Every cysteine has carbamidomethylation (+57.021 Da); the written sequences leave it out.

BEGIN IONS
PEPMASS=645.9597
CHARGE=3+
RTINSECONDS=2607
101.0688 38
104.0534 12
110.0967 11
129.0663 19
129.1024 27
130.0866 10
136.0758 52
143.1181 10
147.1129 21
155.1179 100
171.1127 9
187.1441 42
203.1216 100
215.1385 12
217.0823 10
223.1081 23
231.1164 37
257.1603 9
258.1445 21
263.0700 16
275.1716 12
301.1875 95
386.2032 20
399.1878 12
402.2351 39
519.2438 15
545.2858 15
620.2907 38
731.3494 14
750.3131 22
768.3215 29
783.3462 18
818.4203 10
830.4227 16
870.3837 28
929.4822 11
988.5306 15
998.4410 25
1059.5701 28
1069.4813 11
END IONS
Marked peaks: 147.1129 -> y1 +K; 275.1716 -> y2 +Q; 519.2438 -> y4 +DE; 620.2907 -> y5 +T; 783.3462 -> y6 +Y; 870.3837 -> y7 +S; 998.4410 -> y9 +GA; 1069.4813 -> y10 +A; 215.1385 -> b2 +TI; 768.3215 -> b7; 129.1024 -> y1-18; 130.0866 -> y1-17; 257.1603 -> y2-18; 258.1445 -> y2-17; 386.2032 -> y3-18; 750.3131 -> b7-18; 187.1441 -> a2; 104.0534 -> immonium M; 136.0758 -> immonium Y
Likeliest peptide: TIM(+15.99)DYGAVAGASYTDEQK (confidence 99%)
Chemical formula: C82H126N20O32S
Theoretical neutral mass: 1934.8568 Da
Precursor error: +0.3 ppm
Cleavages seen: 10 of 17
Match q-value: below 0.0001
Measured neutral mass: 1934.857 Da
Order not shown by the fragments: T1-I2, M3-A7, G10-A11, D15-E16
Likely interfering peptide: VMAGLDSTITPGK/2 at m/z 645.34, with 231.1164 -> b2; 301.1875 -> y3; 402.2351 -> y4; 818.4203 -> y8; 988.5306 -> y10; 1059.5701 -> y11

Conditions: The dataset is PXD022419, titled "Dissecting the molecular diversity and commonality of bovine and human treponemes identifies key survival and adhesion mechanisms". The sample: material: cell pellet. The digestion used trypsin. Instrument = Q Exactive.